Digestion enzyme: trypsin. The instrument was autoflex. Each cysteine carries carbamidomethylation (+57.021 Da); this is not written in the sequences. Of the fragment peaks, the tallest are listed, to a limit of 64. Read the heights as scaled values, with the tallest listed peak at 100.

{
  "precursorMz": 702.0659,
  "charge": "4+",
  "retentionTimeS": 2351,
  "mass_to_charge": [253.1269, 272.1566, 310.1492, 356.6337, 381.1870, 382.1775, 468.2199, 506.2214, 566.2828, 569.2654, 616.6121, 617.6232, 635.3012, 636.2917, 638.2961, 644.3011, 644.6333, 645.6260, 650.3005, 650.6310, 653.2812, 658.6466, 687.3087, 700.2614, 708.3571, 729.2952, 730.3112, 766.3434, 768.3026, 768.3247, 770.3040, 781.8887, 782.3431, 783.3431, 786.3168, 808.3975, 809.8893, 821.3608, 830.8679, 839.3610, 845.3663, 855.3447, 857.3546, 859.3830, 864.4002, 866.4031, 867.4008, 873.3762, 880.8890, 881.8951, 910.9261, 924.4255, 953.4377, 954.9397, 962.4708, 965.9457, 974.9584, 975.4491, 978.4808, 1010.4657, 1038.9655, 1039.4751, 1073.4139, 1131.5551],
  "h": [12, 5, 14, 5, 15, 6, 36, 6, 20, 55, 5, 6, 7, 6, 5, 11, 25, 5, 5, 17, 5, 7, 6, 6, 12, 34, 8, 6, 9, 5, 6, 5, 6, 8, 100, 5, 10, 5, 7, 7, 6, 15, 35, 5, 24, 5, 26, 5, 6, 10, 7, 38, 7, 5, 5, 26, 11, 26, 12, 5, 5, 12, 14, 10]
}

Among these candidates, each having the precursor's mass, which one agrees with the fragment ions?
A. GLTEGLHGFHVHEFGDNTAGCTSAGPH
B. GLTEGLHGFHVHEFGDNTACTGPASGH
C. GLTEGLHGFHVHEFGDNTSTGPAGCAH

A

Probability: 0.99
Matched peaks: y2 (253.1269) | y3 (310.1492) | y4 (381.1870) | y5 (468.2199) | y6 (569.2654) | y7 (729.2952) | y8 (786.3168) | y9 (857.3546) | y22+++ (783.3431) | y24+++ (845.3663) | b3 (272.1566) | b15++ (809.8893) | b16++ (867.4008) | b17++ (924.4255) | b17+++ (616.6121) | b18+++ (650.3005) | b19++ (1010.4657) | b20++ (1038.9655) | y8-H2O (768.3026) | b18-H2O++ (965.9457)